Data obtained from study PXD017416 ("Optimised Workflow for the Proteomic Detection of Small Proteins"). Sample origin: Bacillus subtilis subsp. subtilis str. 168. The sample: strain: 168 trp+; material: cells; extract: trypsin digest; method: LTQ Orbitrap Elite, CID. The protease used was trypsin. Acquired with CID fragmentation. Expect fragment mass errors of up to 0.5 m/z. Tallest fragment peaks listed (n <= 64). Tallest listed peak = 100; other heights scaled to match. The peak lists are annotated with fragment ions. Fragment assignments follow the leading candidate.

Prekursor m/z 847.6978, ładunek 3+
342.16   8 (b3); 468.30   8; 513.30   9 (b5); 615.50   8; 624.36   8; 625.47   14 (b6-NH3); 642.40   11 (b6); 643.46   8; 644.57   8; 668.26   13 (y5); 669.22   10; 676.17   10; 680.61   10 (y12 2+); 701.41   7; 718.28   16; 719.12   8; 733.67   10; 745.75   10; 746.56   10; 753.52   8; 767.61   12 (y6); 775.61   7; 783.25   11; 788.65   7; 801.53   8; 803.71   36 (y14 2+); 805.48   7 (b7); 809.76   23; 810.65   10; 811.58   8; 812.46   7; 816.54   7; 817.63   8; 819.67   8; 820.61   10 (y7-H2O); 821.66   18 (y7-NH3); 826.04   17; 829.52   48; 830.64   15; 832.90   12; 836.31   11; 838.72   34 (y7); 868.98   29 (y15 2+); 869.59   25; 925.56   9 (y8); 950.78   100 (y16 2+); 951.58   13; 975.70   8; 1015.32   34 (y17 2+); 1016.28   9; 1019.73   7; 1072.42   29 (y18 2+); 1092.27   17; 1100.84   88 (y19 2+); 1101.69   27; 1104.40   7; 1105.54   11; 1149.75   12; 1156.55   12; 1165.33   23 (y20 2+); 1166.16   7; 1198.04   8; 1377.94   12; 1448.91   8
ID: DPEGNEYMDMLSAYSAVNQGH[+57.0215]R [likely]